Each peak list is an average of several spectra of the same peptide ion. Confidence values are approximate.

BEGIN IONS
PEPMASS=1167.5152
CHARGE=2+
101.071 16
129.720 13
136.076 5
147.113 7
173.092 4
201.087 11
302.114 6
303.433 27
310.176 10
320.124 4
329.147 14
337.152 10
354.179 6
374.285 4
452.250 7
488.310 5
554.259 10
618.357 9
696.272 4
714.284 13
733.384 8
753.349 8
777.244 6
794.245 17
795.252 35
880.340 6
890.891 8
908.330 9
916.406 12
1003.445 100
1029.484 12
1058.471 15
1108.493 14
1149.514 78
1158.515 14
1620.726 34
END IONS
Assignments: 101.071 [immonium Q]; 136.076 [immonium Y]; 147.113 [y1]; 173.092 [a2]; 201.087 [b2]; 310.176 [y2]; 329.147 [b3]; 354.179 [internal QPGA]; 452.250 [y4]; 554.259 [b6]; 696.272 [b7-18]; 714.284 [b7]; 753.349 [y7]; 890.891 [y15^2]; 916.406 [y8]; 1003.445 [y18^2]; 1029.484 [y9]; 1058.471 [y19-18^2]; 1158.515 [y10]; 1620.726 [y14]
Possible identities:
1. AEQPGAC[+57.0215]PTTYELYEGDAAYK [99%]
Share of listed intensity explained: 55%

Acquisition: Source species: Escherichia coli. Fragmentation was carried out by HCD.